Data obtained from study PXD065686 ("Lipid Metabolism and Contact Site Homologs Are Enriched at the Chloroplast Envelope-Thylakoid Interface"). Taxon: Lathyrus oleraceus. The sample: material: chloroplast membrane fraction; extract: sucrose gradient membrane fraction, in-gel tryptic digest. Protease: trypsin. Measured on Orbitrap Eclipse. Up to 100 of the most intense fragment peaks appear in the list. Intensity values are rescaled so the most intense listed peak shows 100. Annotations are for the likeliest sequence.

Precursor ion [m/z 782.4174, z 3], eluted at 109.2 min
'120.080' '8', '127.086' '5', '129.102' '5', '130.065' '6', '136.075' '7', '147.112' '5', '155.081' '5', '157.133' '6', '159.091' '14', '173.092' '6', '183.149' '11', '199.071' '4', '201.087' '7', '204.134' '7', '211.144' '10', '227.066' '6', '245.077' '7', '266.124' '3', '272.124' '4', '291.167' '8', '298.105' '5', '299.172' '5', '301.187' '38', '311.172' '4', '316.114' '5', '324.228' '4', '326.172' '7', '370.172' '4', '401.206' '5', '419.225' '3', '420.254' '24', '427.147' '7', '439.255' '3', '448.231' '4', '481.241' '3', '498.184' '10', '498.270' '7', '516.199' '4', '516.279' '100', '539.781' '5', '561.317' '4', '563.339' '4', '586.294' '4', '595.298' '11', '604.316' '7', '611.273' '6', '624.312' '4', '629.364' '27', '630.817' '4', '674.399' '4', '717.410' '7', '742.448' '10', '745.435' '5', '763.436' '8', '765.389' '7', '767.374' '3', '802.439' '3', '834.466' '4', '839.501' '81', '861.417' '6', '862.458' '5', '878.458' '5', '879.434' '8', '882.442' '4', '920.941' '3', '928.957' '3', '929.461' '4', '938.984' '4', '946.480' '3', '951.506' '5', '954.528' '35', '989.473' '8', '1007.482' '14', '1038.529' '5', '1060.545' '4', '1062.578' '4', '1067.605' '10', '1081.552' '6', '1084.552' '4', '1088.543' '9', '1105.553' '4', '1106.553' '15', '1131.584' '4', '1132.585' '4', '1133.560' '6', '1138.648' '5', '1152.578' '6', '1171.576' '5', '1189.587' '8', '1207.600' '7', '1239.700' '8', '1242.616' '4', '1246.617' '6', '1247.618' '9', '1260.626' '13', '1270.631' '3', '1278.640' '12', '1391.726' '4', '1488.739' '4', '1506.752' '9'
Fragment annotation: 516.28 [y5], 839.50 [y8], 954.53 [y9], 629.36 [y6], 420.25 [y8²⁺], 1106.55 [b10], 1007.48 [b9], 1260.63 [b12-H2O], 1278.64 [b12], 183.15 [internal PL-CO], 595.30 [b11-H2O²⁺], 211.14 [internal PL], 498.18 [b5-H2O], 742.45 [y7], 1067.61 [y10], 1506.75 [b14], 1088.54 [b10-H2O], 291.17 [y3], 879.43 [b8], 1189.59 [b11-H2O], 1239.70 [y12], 989.47 [b9-H2O], 498.27 [y5-H2O], 326.17 [internal IDP], 427.15 [b4-H2O], 201.09 [internal AE], 245.08 [b2], 1207.60 [b11], 227.07 [b2-H2O], 173.09 [internal TA], 861.42 [b8-H2O], 611.27 [b6-H2O], 1138.65 [y11], 316.11 [b3], 129.10 [y1-H2O], 147.11 [y1], 401.21 [internal TAID], 298.11 [b3-H2O], 324.23 [internal PLL], 1488.74 [b14-H2O], 561.32 [y11-NH3²⁺], 516.20 [b5], 630.82 [b12-H2O²⁺], 1391.73 [b13], 272.12 [internal AEA], 370.17 [internal PQGS], 439.26 [internal IDPL], 802.44 [y15²⁺], 266.12 [internal HQ], 419.23 [y4]
Suggested sequence: EDAEALLHQVTAIDPLLPQGSK
How sure: 0.99
Modifications: none; Molecular formula: C103H169N27O35; Explained intensity: 67%; Backbone bonds with an ion: 17 of 21; Protein match: Protein TIC 22-like, chloroplastic (KIW84_071927, A0A9D4VM10); Location: 113-134
Probably mixed in: GPLENLADHLADPVNNNAWSYATNFVPGK (4+), giving 155.08 [b2], 204.13 [y2], 301.19 [y3], 1060.55 [b10], 1131.58 [b11], 1246.62 [b12]